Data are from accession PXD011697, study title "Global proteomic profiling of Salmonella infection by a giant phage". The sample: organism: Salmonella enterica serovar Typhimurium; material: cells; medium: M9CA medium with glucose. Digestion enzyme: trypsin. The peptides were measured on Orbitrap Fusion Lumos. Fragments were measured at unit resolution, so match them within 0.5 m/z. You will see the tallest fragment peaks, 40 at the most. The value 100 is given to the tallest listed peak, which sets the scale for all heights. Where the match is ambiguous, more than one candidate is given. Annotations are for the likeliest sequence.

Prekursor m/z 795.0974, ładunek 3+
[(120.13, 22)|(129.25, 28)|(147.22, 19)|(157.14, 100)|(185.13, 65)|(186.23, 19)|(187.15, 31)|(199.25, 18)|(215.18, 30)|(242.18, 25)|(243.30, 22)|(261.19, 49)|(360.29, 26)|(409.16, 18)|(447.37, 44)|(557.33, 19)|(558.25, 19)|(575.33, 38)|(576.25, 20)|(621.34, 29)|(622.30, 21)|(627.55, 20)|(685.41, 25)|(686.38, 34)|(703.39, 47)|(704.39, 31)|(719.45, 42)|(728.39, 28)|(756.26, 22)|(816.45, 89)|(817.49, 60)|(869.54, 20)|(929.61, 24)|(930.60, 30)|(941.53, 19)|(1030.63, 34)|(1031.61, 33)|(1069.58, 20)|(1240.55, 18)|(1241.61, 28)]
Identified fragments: immonium F at 120.13 | y1 at 147.22 | a2 at 157.14 | b2 at 185.13 | y2 at 261.19 | y3 at 360.29 | y4 at 447.37 | y5-18 at 557.33 | y5 at 575.33 | y6-18 at 685.41 | y6-17 at 686.38 | y6 at 703.39 | y7 at 816.45 | y7 isotope at 817.49 | b8 at 869.54 | y8 at 929.61 | y9 at 1030.63 | b12 at 1240.55
Top hit: ALMGFVHLAQGDITILQQSVNK (prob. 99%)
Modifications: none
Matched intensity: 57%
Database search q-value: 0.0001